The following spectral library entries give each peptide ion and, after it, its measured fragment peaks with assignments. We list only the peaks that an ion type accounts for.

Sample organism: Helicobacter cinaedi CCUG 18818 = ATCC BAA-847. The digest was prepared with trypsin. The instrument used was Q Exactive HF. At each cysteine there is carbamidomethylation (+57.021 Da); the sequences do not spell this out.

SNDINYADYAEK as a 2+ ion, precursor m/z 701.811
[129.102,299] y1-H2O
[130.086,86] y1-NH3
[136.076,108] imm(Y)
[147.113,123] y1
[174.087,56] a2
[185.056,131] b2-NH3
[201.123,152] int DI-CO
[202.082,442] b2
[228.135,49] int IN
[229.118,44] int DI
[230.077,94] int ND
[235.107,57] int YA
[250.120,65] int NY-CO
[258.145,113] y2-H2O
[276.156,130] y2
[278.114,85] int NY
[299.098,93] b3-H2O
[300.082,268] b3-NH3
[317.109,1000] b3
[343.161,81] int NDI
[347.192,203] y3
[349.150,62] int NYA
[350.134,137] int YAD
[421.171,63] int ADYA
[464.178,103] int NYAD
[510.256,340] y4
[625.283,219] y5
[696.321,366] y6
[859.384,279] y7
[956.397,99] y8-NH3
[973.425,530] y8
[1086.509,125] y9
[1201.539,111] y10
Confidence: 99%